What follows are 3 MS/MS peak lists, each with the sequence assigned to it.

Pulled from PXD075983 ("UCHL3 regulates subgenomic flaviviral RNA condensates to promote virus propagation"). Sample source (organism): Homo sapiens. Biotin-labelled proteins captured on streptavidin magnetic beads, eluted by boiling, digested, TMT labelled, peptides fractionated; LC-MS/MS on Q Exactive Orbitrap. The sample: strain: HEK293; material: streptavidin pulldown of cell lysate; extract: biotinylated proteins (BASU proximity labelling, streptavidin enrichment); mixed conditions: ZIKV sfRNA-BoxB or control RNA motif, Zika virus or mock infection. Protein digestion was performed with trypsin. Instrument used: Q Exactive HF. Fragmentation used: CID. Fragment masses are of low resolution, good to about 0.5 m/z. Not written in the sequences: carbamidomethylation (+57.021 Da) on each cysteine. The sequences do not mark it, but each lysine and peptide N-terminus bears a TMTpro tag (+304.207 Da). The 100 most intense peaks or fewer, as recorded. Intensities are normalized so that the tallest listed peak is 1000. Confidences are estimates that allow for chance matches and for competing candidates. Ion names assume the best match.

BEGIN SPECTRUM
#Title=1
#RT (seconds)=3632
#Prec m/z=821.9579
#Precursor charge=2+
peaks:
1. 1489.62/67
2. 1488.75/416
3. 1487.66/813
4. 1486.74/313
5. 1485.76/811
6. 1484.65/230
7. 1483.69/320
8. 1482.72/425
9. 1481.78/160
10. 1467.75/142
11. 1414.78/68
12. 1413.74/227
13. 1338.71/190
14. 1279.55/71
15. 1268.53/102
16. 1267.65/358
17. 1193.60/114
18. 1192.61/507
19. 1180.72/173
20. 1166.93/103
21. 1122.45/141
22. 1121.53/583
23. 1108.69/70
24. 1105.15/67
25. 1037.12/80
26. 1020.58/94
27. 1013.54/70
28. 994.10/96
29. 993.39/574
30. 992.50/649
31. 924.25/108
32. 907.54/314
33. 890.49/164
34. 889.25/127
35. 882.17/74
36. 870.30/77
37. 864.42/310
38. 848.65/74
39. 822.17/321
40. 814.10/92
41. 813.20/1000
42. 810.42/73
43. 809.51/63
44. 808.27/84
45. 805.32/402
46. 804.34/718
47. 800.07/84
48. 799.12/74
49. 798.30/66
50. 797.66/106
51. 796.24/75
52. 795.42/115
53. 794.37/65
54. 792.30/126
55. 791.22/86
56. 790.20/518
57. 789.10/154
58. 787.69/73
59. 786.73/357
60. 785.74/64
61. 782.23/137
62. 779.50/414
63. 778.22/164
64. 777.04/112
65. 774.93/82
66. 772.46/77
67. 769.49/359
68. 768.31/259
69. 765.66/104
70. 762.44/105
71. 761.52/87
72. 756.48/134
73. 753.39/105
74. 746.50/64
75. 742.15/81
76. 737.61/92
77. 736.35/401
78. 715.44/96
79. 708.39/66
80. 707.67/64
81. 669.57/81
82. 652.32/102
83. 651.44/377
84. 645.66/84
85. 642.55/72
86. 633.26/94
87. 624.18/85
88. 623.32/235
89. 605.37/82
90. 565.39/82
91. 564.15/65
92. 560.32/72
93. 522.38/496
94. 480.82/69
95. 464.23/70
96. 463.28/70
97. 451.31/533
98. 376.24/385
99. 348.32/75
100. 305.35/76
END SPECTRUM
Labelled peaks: y1 +K 451.31; y2 +A 522.38; y3 +E 651.44; y4 +Q 779.50; y5 +Q 907.54; y6 +I 1020.58; y7 +C 1180.72; y8 +S 1267.65; b1 +A 376.24; b2 +S 463.28; b3 +C 623.32; b4 +I 736.35; b5 +Q 864.42; b6 +Q 992.50; b7 +E 1121.53; b8 +A 1192.61; y4-NH3 762.44; y5-NH3 890.49; b3-H2O 605.37; a1 348.32; a4 708.39; parent-H2O(2+) 813.20; b3 13C 624.18; y3 13C 652.32; b7 13C 1122.45; b8 13C 1193.60; y8 13C 1268.53
Candidate: ASCIQQEAK (prob. 99%)
Modified residues: only the fixed ones
Monoisotopic mass: 1641.9005 Da
Organism: Homo sapiens
Order not shown by the fragments: none

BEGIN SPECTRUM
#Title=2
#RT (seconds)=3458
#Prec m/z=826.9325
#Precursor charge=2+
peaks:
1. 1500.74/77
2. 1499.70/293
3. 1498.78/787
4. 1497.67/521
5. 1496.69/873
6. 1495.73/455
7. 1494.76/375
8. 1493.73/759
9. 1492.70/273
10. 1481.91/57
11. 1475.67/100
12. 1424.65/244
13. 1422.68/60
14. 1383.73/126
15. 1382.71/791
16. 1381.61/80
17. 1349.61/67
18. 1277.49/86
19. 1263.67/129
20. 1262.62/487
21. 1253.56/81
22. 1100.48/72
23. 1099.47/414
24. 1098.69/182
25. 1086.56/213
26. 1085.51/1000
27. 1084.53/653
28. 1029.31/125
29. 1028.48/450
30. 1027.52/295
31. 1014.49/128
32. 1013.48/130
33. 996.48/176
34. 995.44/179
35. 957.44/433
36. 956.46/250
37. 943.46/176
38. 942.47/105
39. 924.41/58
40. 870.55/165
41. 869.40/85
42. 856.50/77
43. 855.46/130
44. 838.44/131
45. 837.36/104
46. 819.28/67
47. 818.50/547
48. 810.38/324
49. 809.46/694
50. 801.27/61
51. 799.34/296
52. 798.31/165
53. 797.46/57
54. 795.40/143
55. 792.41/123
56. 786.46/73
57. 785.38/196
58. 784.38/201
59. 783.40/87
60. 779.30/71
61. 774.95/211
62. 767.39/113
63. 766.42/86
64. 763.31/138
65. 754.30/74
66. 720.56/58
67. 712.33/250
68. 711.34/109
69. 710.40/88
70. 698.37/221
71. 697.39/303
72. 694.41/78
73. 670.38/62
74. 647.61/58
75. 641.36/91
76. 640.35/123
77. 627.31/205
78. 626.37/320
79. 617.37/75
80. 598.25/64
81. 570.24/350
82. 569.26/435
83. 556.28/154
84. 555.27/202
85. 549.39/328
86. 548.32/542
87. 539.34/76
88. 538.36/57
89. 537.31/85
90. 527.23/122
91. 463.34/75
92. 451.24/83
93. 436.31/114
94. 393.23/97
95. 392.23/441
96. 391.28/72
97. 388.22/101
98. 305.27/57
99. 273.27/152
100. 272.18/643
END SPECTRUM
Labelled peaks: y2 +PR 272.18; y5 +PAE 569.26; y6 +A 640.35; y7 +A 711.34; y8 +S 798.31; y9 +A 869.40; y10 +S 956.46; y11 +A 1027.52; y12 +A 1098.69; b1 +S 392.23; b2 +Y 555.27; b3 +A 626.37; b4 +A 697.39; b5 +S 784.38; b6 +A 855.46; b7 +S 942.47; b8 +A 1013.48; b9 +A 1084.53; b12 +PAE 1381.61; y7-NH3 694.41; b2-H2O 537.31; b5-H2O 766.42; b6-H2O 837.36; b7-H2O 924.41; b8-H2O 995.44; a2 527.23; a3 598.25; b1 13C 393.23; b6 13C 856.50
Candidate: SYAASASAAPAEPR (prob. 99%)
Modified residues: only the fixed ones
Monoisotopic mass: 1651.8490 Da
Organism: Homo sapiens
Order not shown by the fragments: P10-E12, P13-R14

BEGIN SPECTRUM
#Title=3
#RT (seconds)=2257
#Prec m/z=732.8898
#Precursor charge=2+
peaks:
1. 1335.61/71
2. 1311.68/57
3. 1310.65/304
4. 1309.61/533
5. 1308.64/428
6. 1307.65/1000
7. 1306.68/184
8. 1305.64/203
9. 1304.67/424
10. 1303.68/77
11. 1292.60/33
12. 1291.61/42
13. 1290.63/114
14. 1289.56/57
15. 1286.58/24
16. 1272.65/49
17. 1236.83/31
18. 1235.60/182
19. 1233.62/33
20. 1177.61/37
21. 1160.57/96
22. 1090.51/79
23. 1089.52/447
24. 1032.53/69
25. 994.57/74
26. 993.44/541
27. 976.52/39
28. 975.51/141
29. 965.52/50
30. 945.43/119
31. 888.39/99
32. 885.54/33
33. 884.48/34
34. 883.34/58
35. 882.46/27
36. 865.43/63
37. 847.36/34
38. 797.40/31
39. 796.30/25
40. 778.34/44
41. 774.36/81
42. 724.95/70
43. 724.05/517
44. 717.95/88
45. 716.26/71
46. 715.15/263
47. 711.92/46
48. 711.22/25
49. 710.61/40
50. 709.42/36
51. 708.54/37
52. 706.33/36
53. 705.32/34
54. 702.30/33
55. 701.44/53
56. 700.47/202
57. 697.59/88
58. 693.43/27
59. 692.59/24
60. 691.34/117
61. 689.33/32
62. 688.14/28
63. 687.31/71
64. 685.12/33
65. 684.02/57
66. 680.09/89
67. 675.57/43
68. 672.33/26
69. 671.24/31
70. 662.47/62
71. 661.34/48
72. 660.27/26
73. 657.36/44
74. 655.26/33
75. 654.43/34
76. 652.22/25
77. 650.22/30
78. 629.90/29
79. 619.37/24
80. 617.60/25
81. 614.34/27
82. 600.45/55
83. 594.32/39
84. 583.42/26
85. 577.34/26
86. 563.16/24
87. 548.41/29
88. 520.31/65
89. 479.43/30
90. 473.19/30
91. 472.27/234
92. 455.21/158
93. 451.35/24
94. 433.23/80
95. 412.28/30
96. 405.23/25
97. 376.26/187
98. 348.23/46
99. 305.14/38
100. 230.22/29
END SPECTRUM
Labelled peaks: y4 472.27; y5 +Q 600.45; y6 +S 687.31; y7 +S 774.36; y8 +N 888.39; y9 +G 945.43; y10 +S 1032.53; y11 +G 1089.52; b1 +A 376.26; b2 +G 433.23; b3 +S 520.31; b4 +G 577.34; b5 +N 691.34; b6 +S 778.34; b7 +S 865.43; b8 +Q 993.44; b10 +PS 1177.61; b11 +L 1290.63; y4-NH3 455.21; b7-H2O 847.36; b8-H2O 975.51; b10-NH3 1160.57; b11-H2O 1272.65; a1 348.23; a2 405.23; parent-H2O(2+) 724.05; y6 13C 688.14; b8 13C 994.57; b11 13C 1291.61
Candidate: AGSGNSSQPSLR (prob. 99%)
Modified residues: only the fixed ones
Monoisotopic mass: 1463.7653 Da
Organism: Homo sapiens
Order not shown by the fragments: P9-S10